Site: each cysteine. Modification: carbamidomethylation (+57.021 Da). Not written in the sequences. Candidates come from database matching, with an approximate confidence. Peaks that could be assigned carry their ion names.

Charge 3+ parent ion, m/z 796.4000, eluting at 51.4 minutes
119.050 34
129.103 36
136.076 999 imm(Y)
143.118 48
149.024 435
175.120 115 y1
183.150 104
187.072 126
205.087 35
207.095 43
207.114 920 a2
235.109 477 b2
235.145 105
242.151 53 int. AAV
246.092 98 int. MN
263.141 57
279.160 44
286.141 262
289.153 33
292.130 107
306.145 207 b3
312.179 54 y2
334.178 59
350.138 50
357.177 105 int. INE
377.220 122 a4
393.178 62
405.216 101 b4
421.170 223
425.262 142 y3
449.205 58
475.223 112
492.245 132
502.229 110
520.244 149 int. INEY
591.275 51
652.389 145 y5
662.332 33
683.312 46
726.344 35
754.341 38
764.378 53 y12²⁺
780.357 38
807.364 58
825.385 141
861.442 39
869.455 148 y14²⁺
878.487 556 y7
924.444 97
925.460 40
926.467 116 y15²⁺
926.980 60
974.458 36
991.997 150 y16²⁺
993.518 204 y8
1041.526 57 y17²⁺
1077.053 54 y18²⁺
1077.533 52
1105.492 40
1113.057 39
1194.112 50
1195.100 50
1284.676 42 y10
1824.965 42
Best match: YAAVMNPINEYKDPENILHR (99%)
PTMs: none
Chemical formula: C106H163N29O32S
Mass error: +1.8 ppm
Bond coverage: 13 of 19
Protein: Conserved oligomeric Golgi complex subunit 6 (COG6, Q9Y2V7)
Residues: 628-647
Observed mass: 2386.178 Da

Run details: The sample is from Homo sapiens. For these spectra the fragmentation method was HCD.